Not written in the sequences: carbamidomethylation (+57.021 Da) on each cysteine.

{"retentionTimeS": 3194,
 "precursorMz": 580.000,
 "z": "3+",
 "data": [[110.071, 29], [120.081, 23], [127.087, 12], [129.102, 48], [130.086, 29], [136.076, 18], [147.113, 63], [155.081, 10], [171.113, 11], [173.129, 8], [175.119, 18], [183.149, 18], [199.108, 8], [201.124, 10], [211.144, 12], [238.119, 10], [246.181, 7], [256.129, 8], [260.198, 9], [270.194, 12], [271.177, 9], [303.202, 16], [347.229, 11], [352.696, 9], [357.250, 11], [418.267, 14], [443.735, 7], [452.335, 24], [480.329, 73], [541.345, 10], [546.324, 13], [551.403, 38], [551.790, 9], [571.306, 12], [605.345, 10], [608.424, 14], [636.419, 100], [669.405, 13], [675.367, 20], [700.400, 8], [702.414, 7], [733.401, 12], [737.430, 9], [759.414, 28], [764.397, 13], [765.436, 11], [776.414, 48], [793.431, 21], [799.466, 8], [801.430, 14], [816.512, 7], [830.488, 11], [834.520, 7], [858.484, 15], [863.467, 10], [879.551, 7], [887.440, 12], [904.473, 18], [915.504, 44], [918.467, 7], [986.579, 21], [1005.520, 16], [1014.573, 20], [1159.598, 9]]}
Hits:
  RLPIVGPTQTEQASLK (prob. 99%)
Mods: none
Elemental formula: C76H132N22O24
Intensity explained: 59%
Species: Dehalobacter restrictus
Observed mass: 1736.978 Da
Termini: one end was not made by the enzyme
Identified fragments:
127.087 → b2-NH3 2+
129.102 → y1-H2O
130.086 → y1-NH3
147.113 → y1
155.081 → int(GP)
171.113 → int(PT-CO)
175.119 → b3-H2O 2+
183.149 → int(LP-CO)
199.108 → int(PT)
201.124 → y4-NH3 2+
211.144 → int(LP)
238.119 → int(GPT-H2O)
256.129 → int(GPT)
260.198 → y2
270.194 → b2
347.229 → y3
418.267 → y4
443.735 → y8-H2O 2+
452.335 → a4
480.329 → b4
546.324 → y5
551.790 → y10 2+
608.424 → a6
636.419 → b6
675.367 → y6
776.414 → y7
816.512 → b8-H2O
834.520 → b8
887.440 → y8-NH3
904.473 → y8
1005.520 → y9
1159.598 → y11

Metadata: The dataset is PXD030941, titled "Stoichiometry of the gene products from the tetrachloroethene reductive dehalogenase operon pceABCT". Source species: Dehalobacter restrictus. The sample was digested using trypsin. The spectra come from Orbitrap Exploris 480, and fragmentation was by HCD.